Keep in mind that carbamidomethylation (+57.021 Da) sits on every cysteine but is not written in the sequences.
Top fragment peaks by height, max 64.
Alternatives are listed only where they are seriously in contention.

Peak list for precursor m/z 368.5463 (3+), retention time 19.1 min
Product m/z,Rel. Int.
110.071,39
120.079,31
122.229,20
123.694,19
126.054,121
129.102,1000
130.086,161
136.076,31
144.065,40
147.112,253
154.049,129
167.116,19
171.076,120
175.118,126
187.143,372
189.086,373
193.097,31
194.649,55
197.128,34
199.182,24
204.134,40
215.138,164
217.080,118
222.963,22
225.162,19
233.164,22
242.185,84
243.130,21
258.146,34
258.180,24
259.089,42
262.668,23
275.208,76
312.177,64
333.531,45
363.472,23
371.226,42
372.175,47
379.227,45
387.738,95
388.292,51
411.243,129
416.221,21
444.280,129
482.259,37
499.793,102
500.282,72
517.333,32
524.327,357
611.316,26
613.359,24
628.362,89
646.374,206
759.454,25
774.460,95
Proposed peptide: ESIKEELKK - weak; else ESIEKELKK - very weak
The order of two neighbouring residues is in doubt.
Identified fragments under the best match: 147.112 is y1, 275.208 is y2, 388.292 is y3, 194.649 is y3 2+, 517.333 is y4, 646.374 is y5, 774.460 is y6, 387.738 is y6 2+, 444.280 is y7 2+, 217.080 is b2, 129.102 is y1-H2O, 130.086 is y1-NH3, 258.180 is y2-NH3, 628.362 is y5-H2O, 379.227 is y6-NH3 2+, 189.086 is a2, 371.226 is internal IKE, 372.175 is internal EEL

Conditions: The protein sample was treated with trypsin for digestion. For these measurements the instrument was Orbitrap Exploris 480 and fragmentation was done by HCD.